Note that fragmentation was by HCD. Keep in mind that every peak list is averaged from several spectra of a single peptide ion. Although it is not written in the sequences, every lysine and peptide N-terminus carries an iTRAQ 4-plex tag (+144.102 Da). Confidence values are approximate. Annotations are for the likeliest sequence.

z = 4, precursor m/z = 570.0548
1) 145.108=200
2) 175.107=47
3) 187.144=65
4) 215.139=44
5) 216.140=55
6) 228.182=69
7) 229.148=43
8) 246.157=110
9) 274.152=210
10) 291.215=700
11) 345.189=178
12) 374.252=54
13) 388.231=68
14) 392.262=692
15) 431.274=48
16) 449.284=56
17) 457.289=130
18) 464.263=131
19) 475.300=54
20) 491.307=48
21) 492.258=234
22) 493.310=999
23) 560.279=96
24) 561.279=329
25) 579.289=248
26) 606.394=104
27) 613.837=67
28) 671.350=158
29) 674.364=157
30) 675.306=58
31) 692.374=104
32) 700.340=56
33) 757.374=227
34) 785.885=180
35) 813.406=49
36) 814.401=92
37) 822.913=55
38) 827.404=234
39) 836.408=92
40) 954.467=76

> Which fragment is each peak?
* 145.108 = cleaved tag
* 187.144 = internal TI-CO
* 215.139 = internal TI
* 246.157 = a1
* 274.152 = b1
* 291.215 = y1
* 345.189 = b2
* 374.252 = y2-H2O
* 388.231 = internal DK
* 392.262 = y2
* 464.263 = a3
* 475.300 = y3-H2O
* 492.258 = b3
* 493.310 = y3
* 560.279 = internal DKDG
* 561.279 = b4-H2O
* 579.289 = b4
* 606.394 = y4
* 613.837 = b8++
* 671.350 = b9++
* 674.364 = b5-H2O
* 692.374 = b5
* 757.374 = b11++
* 785.885 = b12++
* 827.404 = b13-H2O++
* 836.408 = b13++
* 954.467 = b7

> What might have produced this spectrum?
{"EAFSLFDKDGDGTITTK": 0.99}

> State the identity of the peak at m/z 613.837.
m/z: 613.837 | Ion: b8++ | Description: the first 8 residues (EAFSLFDK), charge 2+

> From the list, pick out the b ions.
b1, b2, b3, b4, b5, b7, b8, b9, b11, b12 and b13.

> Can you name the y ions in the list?
y1, y2, y3 and y4.

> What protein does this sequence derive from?
Calmodulin (CAM, P62203), residues 15 to 31.